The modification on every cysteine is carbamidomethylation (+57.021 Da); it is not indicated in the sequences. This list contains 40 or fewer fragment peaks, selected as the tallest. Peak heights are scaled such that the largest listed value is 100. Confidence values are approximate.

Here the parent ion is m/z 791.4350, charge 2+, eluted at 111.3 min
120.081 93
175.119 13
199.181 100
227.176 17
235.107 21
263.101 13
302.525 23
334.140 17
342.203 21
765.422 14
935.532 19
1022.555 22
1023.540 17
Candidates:
#1 LIDFASGLSLGLYGR [highly likely]
Calculated mass: 1580.8562 Da
Share of listed intensity explained: 90%
Cleavages seen: 6 of 14
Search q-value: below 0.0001
Peaks accounted for: 120.081 imm. F, 175.119 y1, 199.181 a2, 227.176 b2, 235.107 int(DF-28), 263.101 int(DF), 334.140 int(DFA), 342.203 b3, 765.422 y7, 935.532 y9, 1022.555 y10

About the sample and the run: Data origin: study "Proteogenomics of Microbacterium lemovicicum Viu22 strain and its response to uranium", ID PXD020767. Sample origin: Microbacterium sp. LEw-1055. The sample: strain: Viu22. Proteins were proteolysed with trypsin. Note that the instrument was Q Exactive HF.